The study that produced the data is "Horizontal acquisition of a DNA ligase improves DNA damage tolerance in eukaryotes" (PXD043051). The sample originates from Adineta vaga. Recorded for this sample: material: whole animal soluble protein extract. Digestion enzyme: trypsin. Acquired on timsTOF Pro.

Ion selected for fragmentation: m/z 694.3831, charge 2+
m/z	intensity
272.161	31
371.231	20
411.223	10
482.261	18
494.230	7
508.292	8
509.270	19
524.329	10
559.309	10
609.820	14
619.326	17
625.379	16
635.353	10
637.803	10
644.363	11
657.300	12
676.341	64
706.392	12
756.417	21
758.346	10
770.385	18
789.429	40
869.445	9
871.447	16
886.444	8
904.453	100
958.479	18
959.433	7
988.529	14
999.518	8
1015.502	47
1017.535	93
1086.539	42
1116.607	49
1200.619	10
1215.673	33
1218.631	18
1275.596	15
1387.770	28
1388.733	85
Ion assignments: {"272.161": "b3", "371.231": "b4", "411.223": "y3", "482.261": "y4", "509.270": "y9^2", "619.326": "y5", "635.353": "y12-NH3^2", "676.341": "y6", "789.429": "y7", "886.444": "y8-H2O", "904.453": "y8", "999.518": "y9-H2O", "1017.535": "y9", "1116.607": "y10", "1215.673": "y11"}
What it could be: {"TAVVIDIGHAYTK": "99%"}
Mods: none
Elemental formula: C63H102N16O19
Theoretical neutral mass: 1386.7507 Da
Matched intensity: 53%
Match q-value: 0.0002
Observed mass: 1386.752 Da
Residues whose order the peaks leave open: T1-A2, Y11-K13